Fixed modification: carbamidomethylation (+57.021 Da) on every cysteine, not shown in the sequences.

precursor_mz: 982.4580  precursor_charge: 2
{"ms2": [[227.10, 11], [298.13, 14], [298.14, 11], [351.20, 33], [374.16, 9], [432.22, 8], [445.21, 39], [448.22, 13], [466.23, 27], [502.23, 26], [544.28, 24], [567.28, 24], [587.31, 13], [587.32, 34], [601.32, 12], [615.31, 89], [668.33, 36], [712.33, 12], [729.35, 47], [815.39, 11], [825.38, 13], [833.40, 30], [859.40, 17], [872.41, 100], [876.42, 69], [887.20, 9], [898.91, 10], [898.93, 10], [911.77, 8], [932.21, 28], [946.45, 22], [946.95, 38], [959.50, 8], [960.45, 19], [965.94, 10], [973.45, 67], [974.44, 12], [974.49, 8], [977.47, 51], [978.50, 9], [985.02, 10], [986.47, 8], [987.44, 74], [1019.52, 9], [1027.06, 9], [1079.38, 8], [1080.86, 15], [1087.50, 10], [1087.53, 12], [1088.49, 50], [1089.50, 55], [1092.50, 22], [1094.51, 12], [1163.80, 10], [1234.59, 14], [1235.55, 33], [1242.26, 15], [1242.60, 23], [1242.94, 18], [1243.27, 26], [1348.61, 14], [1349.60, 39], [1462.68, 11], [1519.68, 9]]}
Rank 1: APEFGINFTN(+0.98)GFTTDFGK
How sure: 99%
Runners-up: none
Monoisotopic mass: 1962.9000 Da
Matched intensity: 72%
Bond coverage: 14 of 17
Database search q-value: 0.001
From protein: Dihydrolipoyl dehydrogenase (NEF87_001197, A0ABY6HN38)
Position in protein: 71-88
Annotation: 227.10 [internal PE], 298.14 [b3+], 351.20 [y3+], 432.22 [internal FGIN], 445.21 [b4+], 448.22 [y4-H2O+], 466.23 [y4+], 502.23 [b5+], 544.28 [internal PEFGI], 567.28 [y5+], 587.32 [a6+], 615.31 [b6+], 668.33 [y6+], 712.33 [b7-NH3+], 729.35 [b7+], 815.39 [y7+], 825.38 [y15-NH3++], 859.40 [b8-NH3+], 872.41 [y8+], 876.42 [b8+], 946.95 [y17++], 960.45 [b9-NH3+], 973.45 [parent-H2O++], 977.47 [b9+], 987.44 [y9+], 1088.49 [y10+], 1089.50 [y10+ isotope], 1092.50 [b10+], 1235.55 [y11+], 1349.60 [y12+], 1462.68 [y13+]

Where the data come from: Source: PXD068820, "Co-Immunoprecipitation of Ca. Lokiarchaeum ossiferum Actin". The biological material was derived from Candidatus Lokiarchaeum ossiferum. Conditions of this sample: material: formaldehyde-crosslinked cell lysate; treatment: IgG beads (control); extract: immunoprecipitation, on-bead digest. Digestion of the proteins employed trypsin. Tandem mass spectra were obtained on timsTOF HT.